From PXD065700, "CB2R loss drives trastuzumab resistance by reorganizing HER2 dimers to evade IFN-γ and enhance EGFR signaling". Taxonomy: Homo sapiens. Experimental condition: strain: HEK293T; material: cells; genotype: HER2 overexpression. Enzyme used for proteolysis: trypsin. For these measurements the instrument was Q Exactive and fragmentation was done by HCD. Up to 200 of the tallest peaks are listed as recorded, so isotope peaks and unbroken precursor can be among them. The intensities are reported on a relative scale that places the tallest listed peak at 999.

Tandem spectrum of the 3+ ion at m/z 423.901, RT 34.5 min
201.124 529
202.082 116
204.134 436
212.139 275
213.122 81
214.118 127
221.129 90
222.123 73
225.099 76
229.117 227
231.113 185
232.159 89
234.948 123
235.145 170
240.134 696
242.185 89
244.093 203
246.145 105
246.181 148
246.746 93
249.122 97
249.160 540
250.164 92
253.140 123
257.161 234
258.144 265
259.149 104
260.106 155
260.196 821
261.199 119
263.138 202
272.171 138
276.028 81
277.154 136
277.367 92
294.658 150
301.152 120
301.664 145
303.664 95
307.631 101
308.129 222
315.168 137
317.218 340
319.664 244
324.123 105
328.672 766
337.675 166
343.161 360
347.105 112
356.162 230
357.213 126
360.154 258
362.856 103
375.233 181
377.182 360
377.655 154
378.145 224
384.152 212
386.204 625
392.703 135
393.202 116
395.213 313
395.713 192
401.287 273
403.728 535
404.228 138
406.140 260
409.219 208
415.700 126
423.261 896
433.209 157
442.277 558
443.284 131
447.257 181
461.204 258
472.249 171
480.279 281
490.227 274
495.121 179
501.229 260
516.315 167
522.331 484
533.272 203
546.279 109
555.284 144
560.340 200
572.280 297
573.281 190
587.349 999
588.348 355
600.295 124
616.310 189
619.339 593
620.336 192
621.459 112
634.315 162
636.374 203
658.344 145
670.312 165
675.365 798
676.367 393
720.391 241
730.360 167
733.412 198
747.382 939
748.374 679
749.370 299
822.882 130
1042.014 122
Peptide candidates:
1. (+57.02)-AKEFTNVYIK (40%)
2. AK(+57.02)EFTNVYIK (30%)
Measured neutral mass: 1268.681 Da
Annotated peaks, assuming the first: 240.13 [b2-NH3], 242.19 [y2-H2O], 257.16 [b2], 260.20 [y2], 261.20 [y2 isotope], 315.17 [internal TNV], 377.18 [internal NVY], 386.20 [b3], 415.70 [b7-NH3++], 522.33 [y4], 533.27 [b4], 616.31 [b5-H2O], 619.34 [y5-NH3], 634.32 [b5], 636.37 [y5], 720.39 [y6-NH3], 730.36 [b6-H2O], 748.37 [b6]